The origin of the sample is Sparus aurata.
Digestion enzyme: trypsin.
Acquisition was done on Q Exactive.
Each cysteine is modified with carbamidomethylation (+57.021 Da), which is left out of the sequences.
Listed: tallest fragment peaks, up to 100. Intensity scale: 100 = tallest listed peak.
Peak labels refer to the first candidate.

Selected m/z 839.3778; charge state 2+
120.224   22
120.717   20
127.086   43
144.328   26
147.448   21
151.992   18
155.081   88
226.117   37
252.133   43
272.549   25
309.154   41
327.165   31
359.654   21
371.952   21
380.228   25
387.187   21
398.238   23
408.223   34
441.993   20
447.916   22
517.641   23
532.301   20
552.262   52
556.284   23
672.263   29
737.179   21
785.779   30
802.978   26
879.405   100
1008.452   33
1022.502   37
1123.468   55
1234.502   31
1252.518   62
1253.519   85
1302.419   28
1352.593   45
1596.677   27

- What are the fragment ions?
  552.262: y4 | 879.405: y7 +PTE | 1008.452: y8 +E | 1123.468: y9 +D | 1252.518: y10 +E | 155.081: b2 +GP | 226.117: b3 +A | 327.165: b4 +T | 387.187: y3-H2O | 1234.502: y10-H2O | 309.154: b4-H2O | 408.223: b5-H2O | 127.086: a2 | 1253.519: y10 M+1

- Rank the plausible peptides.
  GPATVEDEPTEFEEK (99%)

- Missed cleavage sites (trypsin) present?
  Missed cleavages: none.